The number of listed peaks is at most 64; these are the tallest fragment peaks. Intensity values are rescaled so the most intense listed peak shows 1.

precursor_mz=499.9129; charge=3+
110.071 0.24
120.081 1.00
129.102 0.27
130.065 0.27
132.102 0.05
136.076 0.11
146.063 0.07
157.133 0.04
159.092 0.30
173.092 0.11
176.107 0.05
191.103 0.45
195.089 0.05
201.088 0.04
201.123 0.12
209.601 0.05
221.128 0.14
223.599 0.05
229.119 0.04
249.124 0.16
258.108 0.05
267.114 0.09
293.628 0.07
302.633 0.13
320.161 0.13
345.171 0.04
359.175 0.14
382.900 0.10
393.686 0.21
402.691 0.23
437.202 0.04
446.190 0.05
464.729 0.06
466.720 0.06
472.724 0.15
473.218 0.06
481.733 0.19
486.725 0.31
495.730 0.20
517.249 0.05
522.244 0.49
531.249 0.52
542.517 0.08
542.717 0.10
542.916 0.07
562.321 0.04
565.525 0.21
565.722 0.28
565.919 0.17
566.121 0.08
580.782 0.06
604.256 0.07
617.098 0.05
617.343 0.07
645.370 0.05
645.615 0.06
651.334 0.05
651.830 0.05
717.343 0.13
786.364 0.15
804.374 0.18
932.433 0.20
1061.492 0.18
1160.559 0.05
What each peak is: 191.103 y2; 195.089 b2; 446.190 b5; 223.599 b5^2+; 267.114 b6^2+; 604.256 b7; 302.633 b7^2+; 717.343 b8; 359.175 b8^2+; 804.374 b9; 402.691 b9^2+; 495.730 b10^2+; 1061.492 b11; 531.249 b11^2+; 1160.559 b12; 580.782 b12^2+; 173.092 y2-H2O; 320.161 y3-H2O; 146.063 b4-H2O^2+; 258.108 b6-H2O^2+; 293.628 b7-H2O^2+; 786.364 b9-H2O; 393.686 b9-H2O^2+; 486.725 b10-H2O^2+; 522.244 b11-H2O^2+; 201.123 LS internal; 221.128 FT-CO internal; 249.124 FT internal; 110.071 immonium H; 120.081 immonium F; 159.092 immonium W
First choice: HGGGHSALSWAVFTA (secure)
Chemical formula: C68H96N20O19 | Calculated monoisotopic mass: 1496.7161 Da | Bond coverage: 10 of 14 | Protein: Protein phosphatase methylesterase 1 (PPME1, Q9Y570) | Species: Homo sapiens | Neutral mass: 1496.717 Da | Order not shown by the fragments: H1-G2, G3-H5, T14-A15

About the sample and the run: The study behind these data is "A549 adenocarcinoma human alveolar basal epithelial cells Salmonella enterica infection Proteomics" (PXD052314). Species listed for the study: Escherichia coli and Homo sapiens. Conditions of this sample: strain: A549; material: cells. Which protease was used? None; the peptides were measured undigested. Instrument: Orbitrap Exploris 480; fragmentation: HCD.